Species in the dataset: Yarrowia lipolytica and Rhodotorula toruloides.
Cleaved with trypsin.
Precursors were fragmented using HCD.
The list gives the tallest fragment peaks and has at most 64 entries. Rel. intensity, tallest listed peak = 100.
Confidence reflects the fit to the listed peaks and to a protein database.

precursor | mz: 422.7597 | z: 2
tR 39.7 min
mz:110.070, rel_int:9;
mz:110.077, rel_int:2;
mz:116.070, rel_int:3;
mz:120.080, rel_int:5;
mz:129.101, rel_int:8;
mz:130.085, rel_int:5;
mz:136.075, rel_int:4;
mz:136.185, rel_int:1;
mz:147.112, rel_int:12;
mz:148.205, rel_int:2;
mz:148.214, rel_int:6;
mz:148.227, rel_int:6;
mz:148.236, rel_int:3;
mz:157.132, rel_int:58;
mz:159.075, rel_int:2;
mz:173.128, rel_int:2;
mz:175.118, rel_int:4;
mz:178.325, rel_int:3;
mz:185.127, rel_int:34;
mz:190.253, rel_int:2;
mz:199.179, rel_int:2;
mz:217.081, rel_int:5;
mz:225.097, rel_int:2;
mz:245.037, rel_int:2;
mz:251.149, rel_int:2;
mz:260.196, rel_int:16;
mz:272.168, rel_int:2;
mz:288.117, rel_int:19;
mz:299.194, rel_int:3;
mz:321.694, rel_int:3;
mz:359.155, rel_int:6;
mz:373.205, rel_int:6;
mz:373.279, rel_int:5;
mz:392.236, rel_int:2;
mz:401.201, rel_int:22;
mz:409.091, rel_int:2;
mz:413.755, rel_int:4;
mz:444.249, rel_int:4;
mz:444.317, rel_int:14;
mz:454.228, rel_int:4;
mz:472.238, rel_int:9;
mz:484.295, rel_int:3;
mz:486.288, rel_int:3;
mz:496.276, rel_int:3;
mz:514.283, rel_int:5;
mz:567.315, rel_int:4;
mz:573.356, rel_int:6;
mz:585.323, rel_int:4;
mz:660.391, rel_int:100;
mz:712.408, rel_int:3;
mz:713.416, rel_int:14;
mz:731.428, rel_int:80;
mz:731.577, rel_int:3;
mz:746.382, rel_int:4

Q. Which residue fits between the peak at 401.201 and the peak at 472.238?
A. The residue mass of alanine (A) is 71.037, which matches the gap of 71.037.

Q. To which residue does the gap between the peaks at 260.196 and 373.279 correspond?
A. The gap amounts to 113.083; the matching residue is leucine or isoleucine (L/I) at residue mass 113.084.

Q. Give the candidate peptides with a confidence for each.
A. LASEALIK (probable); alternatively IASEALIK (outside chance)

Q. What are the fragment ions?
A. y6 at 660.39; y7 at 731.43; a2 at 157.13; b2 at 185.13; b4 at 401.20; int. ASE at 288.12; y2 at 260.20; y7-H2O at 713.42; y4 at 444.32; y1 at 147.11; b5 at 472.24; y1-H2O at 129.10; y5 at 573.36; int. ASEA at 359.16; a4 at 373.21; y3 at 373.28; y1-NH3 at 130.09; int. SE at 217.08; precursor-H2O 2+ at 413.76; b5-H2O at 454.23; b6-H2O at 567.32; b6 at 585.32; y6-H2O 2+ at 321.69; int. AS at 159.08